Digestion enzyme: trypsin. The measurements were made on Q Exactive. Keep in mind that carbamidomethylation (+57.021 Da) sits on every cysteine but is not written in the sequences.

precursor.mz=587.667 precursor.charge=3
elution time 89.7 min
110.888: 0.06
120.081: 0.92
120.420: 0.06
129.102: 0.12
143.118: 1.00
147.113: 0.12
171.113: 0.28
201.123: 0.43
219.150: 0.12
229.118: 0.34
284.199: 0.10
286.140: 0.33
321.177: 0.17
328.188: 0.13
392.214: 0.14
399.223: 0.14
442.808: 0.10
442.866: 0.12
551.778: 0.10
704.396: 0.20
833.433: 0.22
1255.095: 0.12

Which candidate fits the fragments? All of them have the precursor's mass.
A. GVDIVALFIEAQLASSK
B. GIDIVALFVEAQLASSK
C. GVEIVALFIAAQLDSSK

Best fit: B

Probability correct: 0.99
Identified fragments:
  120.081 imm(F)
  129.102 y(1)-H2O
  143.118 a(2)
  147.113 y(1)
  171.113 b(2)
  201.123 internal-ID-CO
  229.118 internal-ID
  284.199 internal-IVA
  286.140 b(3)
  321.177 y(3)
  328.188 internal-DIV
  392.214 y(4)
  399.223 b(4)
  704.396 y(7)
  833.433 y(8)